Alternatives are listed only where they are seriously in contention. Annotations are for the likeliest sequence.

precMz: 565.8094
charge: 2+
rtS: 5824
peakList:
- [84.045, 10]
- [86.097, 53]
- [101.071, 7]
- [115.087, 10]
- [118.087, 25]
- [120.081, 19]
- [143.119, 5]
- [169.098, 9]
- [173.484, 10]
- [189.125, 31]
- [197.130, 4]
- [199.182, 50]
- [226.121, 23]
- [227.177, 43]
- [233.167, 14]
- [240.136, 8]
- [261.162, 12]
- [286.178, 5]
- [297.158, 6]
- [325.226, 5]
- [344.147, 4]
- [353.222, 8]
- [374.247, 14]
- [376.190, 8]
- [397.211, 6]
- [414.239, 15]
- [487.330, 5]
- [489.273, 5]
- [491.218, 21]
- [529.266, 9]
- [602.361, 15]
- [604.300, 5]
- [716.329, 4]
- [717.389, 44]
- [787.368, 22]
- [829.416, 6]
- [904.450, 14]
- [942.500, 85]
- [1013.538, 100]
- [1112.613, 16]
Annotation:
  118.087 y1
  189.125 y2
  414.239 y4
  529.266 y5
  904.450 y8
  227.177 b2
  374.247 b3
  487.330 b4
  602.361 b5
  717.389 b6
  942.500 b8
  1013.538 b9
  397.211 y4-NH3
  199.182 a2
  226.121 PQ internal
  233.167 IF-CO internal
  261.162 IF internal
  297.158 PQA internal
  344.147 LDD internal
  376.190 FLD internal
  489.273 IFLD internal
  491.218 FLDD internal
  84.045 imm. Q-NH3
  86.097 imm. L/I
  101.071 imm. Q
  120.081 imm. F
Interpretation: LIFLDDPQAV
Confidence in the match: 0.99
Formula: C53H83N11O16 | Calculated monoisotopic mass: 1129.6019 Da | Precursor error: +2.1 ppm | Bond coverage: 7 of 9 | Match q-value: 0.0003 | Source protein: 26S proteasome non-ATPase regulatory subunit 1 (PSMD1, Q99460) | Taxon: Homo sapiens | Observed mass: 1129.604 Da | Order not shown by the fragments: P7-Q8

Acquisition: This sample is of Homo sapiens origin. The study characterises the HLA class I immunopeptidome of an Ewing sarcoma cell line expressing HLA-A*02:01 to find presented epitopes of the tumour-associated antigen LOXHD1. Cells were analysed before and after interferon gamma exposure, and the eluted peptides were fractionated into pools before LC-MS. HLA-I complexes from SK-N-MC/HLA-A*02:01 cells were immunoprecipitated (bb7.2 then w6/32) and acid-eluted. Peptides were fractionated on monolithic C18 RP-HPLC into pools, then analysed label-free on an Orbitrap Fusion. Sample conditions: run type: fraction series; strain: SK-N-MC expressing HLA-A*02:01; material: cells; health: Ewing sarcoma; treatment: untreated; extract: HLA class I peptides (bb7.2 immunoprecipitation); fraction: 1. The peptides were measured without protease digestion. Analysis was carried out on Orbitrap Fusion.